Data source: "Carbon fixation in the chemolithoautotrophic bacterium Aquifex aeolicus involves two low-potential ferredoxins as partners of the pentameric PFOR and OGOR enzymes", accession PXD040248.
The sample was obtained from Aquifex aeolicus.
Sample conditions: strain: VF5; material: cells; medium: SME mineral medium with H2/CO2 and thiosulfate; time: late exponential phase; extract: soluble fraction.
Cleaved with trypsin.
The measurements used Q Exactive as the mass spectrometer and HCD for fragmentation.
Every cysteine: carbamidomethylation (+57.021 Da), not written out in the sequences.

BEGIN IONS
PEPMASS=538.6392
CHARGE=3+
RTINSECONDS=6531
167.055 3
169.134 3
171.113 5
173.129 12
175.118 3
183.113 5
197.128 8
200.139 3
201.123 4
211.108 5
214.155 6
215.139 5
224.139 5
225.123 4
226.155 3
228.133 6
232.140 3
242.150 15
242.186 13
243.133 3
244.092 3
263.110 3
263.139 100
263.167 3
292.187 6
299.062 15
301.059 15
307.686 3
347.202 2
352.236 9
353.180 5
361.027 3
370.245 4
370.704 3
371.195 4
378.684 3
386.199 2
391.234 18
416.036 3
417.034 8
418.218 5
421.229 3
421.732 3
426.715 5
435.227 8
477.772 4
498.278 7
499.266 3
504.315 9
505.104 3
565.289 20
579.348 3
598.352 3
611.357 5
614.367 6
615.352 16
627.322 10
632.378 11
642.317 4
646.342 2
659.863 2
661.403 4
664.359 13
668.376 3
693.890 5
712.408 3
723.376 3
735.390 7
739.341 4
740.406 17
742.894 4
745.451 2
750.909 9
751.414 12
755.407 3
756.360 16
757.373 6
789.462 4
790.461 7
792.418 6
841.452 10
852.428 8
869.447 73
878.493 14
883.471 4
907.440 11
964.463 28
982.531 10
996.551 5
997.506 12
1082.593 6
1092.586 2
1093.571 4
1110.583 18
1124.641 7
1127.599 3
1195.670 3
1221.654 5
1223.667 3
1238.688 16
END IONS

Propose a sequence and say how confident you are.
INNRLEEIQLKPF (0.99)

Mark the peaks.
263.139 is y2 +PF, 391.234 is y3 +K, 504.315 is y4 +L, 632.378 is y5 +Q, 745.451 is y6 +I, 693.890 is y11++, 750.909 is y12++ +N, 228.133 is b2 +IN, 498.278 is b4 +NR, 611.357 is b5 +L, 740.406 is b6 +E, 370.704 is b6++, 869.447 is b7 +E, 435.227 is b7++, 982.531 is b8 +I, 1110.583 is b9 +Q, 1223.667 is b10 +L, 615.352 is y5-NH3, 211.108 is b2-NH3, 723.376 is b6-NH3, 852.428 is b7-NH3, 426.715 is b7-NH3++, 1092.586 is b9-H2O, 1093.571 is b9-NH3, 200.139 is a2, 712.408 is a6, 841.452 is a7, 1082.593 is a9, 1195.670 is a10, 214.155 is int(IQ-CO), 215.139 is int(LE-CO), 225.123 is int(LE-H2O), 226.155 is int(KP), 242.150 is int(IQ), 242.186 is int(LK), 243.133 is int(LE), 353.180 is int(EIQ-H2O), 370.245 is int(QLK), 371.195 is int(EIQ), 751.414 is y12++ 13C